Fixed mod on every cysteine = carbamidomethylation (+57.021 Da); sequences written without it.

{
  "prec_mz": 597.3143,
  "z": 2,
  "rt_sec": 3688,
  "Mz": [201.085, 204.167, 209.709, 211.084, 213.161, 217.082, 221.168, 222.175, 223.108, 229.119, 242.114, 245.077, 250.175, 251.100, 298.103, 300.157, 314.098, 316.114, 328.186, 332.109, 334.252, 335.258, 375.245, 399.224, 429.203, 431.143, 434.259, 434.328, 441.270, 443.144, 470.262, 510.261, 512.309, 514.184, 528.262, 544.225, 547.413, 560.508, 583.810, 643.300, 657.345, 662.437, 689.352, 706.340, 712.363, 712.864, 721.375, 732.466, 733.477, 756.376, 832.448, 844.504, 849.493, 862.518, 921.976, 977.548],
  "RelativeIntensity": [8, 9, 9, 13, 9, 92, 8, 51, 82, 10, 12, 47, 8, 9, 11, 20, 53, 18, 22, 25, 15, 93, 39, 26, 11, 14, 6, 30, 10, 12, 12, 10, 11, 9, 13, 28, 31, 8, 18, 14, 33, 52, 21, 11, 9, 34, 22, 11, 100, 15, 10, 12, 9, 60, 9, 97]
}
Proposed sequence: DTDEADLVLAK(+4.03)
Estimated probability: 0.99
Calculated monoisotopic mass: 1192.6125 Da
Bonds covered: 8 of 10
Protein: Chromobox protein homolog 5 (CBX5, P45973)
Position in protein: 144-154
Stretches of unproven order: D1-T2, A10-K11
Interpreted peaks: y2 (222.18), y3 (335.26), y4 (434.33), y5 (547.41), y6 (662.44), y7 (733.48), y8 (862.52), y9 (977.55), b2 (217.08), b3 (332.11), y2-H2O (204.17), y8-H2O (844.50), b3-H2O (314.10), b4-H2O (443.14), LV internal (213.16), DL internal (229.12), DE internal (245.08), DEA-H2O internal (298.10), ADL internal (300.16), DEA internal (316.11), DLV internal (328.19), ADLV internal (399.22), DEAD internal (431.14), DLVL internal (441.27)

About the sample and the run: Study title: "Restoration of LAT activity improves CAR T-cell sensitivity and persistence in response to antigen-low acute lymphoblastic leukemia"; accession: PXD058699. Origin (species): Homo sapiens. Cleaved with trypsin. Acquired on Q Exactive HF-X with HCD.